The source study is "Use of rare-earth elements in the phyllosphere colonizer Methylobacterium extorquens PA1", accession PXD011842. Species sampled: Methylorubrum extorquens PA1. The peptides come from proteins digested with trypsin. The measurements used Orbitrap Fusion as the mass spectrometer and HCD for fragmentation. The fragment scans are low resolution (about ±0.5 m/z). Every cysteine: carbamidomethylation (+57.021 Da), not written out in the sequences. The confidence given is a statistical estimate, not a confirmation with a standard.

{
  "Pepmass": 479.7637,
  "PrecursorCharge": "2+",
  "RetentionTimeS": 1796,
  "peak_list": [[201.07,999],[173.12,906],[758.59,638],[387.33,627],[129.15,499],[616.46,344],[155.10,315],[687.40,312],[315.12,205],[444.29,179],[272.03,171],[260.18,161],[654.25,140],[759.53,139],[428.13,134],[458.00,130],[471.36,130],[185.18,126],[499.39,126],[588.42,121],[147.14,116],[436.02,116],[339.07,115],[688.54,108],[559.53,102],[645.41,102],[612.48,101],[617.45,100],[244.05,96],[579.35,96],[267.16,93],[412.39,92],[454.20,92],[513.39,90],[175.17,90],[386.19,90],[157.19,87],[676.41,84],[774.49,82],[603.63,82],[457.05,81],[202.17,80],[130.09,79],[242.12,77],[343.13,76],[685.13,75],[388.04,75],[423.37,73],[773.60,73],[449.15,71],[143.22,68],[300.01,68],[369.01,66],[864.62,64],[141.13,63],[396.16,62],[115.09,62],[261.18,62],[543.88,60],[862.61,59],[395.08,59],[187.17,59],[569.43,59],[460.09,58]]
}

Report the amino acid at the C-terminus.
The residue is lysine (K).

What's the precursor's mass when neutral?
Using (m/z − 1.00728) × 2, the mass is 957.513 Da.

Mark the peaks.
147.14 y1 +K; 260.18 y2 +L; 444.29 y4 +AI; 616.46 y6 +GD; 687.40 y7 +A; 758.59 y8 +A; 201.07 b2 +AE; 272.03 b3 +A; 343.13 b4 +A; 129.15 y1-H2O; 242.12 y2-H2O; 173.12 a2; 244.05 a3; 315.12 a4; 617.45 y6 13C; 688.54 y7 13C; 759.53 y8 13C

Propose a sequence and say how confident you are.
1. AEAAGDAILK, probability 0.99

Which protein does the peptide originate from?
FAD-binding protein (KEC54_04615, A0AAX3WHC2), residues 406 to 415; number of other genes with the same peptide: 2.

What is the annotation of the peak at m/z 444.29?
Ion y4 is the peak at m/z 444.29: the last 4 residues (AILK), charge 1+.